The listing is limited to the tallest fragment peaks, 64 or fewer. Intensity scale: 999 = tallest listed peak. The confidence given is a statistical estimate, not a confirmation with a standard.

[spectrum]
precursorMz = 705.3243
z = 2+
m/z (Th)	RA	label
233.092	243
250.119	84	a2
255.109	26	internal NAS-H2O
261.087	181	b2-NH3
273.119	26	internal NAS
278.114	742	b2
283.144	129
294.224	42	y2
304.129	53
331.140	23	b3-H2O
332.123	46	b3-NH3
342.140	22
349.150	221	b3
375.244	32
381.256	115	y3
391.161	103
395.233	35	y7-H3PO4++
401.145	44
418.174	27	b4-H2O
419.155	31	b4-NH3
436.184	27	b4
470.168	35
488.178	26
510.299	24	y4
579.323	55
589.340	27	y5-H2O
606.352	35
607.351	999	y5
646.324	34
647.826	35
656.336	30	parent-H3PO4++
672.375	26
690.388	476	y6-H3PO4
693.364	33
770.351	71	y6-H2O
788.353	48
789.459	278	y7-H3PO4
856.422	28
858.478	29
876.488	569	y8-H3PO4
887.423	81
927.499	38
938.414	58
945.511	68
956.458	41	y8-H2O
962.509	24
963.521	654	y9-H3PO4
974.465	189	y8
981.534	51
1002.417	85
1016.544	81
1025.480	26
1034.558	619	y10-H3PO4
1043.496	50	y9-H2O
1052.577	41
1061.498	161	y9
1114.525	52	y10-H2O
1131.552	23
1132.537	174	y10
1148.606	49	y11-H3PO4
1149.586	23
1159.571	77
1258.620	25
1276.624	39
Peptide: YNASSVT[Phospho]PESLR[Label:13C(6)] (high, 99%)
Elemental formula: C50[13C]6H91N16O24P | Theoretical neutral mass: 1408.6331 Da | Precursor error: +0.7 ppm | Backbone bonds with an ion: 7 of 11 | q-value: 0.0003

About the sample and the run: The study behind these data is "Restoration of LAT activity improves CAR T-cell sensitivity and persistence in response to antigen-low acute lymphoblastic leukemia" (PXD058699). Source species: Homo sapiens. Protein cleavage by trypsin. Analysis was carried out on Q Exactive HF-X. Fragment peaks have been charge-reduced to 1+ wherever their charge could be determined.